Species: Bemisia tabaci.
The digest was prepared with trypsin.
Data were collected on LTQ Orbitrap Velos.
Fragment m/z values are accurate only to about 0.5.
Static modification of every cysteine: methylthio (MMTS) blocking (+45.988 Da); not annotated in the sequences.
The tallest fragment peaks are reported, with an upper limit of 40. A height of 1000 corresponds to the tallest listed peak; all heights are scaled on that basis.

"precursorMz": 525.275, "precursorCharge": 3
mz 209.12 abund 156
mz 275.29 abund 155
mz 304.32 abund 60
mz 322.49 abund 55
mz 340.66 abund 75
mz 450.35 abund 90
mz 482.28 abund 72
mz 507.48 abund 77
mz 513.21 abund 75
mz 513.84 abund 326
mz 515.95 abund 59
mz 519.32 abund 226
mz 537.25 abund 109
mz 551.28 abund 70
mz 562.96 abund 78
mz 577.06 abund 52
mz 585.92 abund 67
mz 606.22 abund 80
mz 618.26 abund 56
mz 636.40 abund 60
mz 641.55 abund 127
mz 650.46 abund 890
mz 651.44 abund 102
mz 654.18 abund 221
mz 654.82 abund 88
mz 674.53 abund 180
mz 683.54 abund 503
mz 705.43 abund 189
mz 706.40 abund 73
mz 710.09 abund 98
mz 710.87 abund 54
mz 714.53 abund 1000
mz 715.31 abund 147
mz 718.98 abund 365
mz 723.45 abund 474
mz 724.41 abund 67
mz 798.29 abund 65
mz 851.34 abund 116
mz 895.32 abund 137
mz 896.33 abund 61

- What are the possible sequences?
  HALQSWGDKFEKK
Reliability: 99%

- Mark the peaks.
  275.29 y2, 551.28 y4, 851.34 y7, 562.96 y9^2, 683.54 y11^2, 718.98 y12^2, 209.12 b2, 450.35 b4, 537.25 b5, 723.45 b6, 895.32 b8, 585.92 b10^2, 650.46 b11^2, 714.53 b12^2, 674.53 y11-H2O^2, 710.09 y12-H2O^2, 304.32 b3-H2O, 641.55 b11-H2O^2, 705.43 b12-H2O^2 or b6-H2O, 724.41 b6 M+1, 896.33 b8 M+1

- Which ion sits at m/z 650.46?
  That peak, m/z 650.46, is b11^2: the first 11 residues (HALQSWGDKFE), charge 2+.

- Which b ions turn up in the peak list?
  b2, b4, b5, b6, b8, b10, b11 and b12.

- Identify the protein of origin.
  EF-hand domain-containing protein (BEMITA_LOCUS13021, A0A9P0FA61), residues 157 to 169.